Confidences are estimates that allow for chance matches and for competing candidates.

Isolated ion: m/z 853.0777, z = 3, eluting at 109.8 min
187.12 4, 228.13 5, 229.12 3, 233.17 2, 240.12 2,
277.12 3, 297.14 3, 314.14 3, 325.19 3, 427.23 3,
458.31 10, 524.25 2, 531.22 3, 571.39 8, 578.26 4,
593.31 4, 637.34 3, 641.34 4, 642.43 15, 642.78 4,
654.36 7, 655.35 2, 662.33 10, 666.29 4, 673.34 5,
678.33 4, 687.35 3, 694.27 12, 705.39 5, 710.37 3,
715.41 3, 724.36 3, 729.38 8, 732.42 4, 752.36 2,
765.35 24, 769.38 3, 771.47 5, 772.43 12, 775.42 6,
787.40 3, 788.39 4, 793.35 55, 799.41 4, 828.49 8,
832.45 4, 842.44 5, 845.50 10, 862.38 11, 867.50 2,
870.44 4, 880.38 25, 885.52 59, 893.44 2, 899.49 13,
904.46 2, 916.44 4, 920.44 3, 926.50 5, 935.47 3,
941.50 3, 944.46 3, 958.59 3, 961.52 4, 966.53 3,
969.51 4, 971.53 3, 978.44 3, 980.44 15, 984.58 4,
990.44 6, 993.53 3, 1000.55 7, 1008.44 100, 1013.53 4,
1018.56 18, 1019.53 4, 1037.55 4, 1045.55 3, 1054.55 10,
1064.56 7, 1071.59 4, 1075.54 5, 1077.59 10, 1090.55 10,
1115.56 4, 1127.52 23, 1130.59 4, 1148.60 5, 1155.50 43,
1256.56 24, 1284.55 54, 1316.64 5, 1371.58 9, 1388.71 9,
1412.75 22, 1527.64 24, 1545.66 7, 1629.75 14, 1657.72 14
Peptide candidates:
- DSGRDYVSQFESSSLGQQLNLNL 90%
Modifications: none | Calculated monoisotopic mass: 2556.2092 Da | Precursor error: +0.8 ppm | Matched intensity: 50% | Backbone bonds with an ion: 10 of 22 | Measured neutral mass: 2556.211 Da
Fragment assignments: b9+ at 1008.44 | b7+ at 793.35 | b11+ at 1284.55 | b10+ at 1155.50 | b8+ at 880.38 | a11+ at 1256.56 | b14-H2O+ at 1527.64 | a7+ at 765.35 | a10+ at 1127.52 | a9+ at 980.44 | y8+ at 899.49 | b6+ at 694.27 | b8-H2O+ at 862.38 | b12+ at 1371.58 | b14+ at 1545.66 | b9-H2O+ at 990.44 | y2-H2O+ at 228.13 | b10++ at 578.26 | a6+ at 666.29 | b11++ at 642.78 | b5+ at 531.22 | LGQQ internal at 427.23 | GQQ internal at 314.14 | y2-NH3+ at 229.12

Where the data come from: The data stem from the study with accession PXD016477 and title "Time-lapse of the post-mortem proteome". This sample is of Mus musculus origin. Experimental condition: strain: CBB6F1; material: mandible (dentary); genotype: wild type; treatment: post-mortem at 21 °C; time: 24 h post-mortem. Protease for the digest: trypsin. The measurements were made on Q Exactive.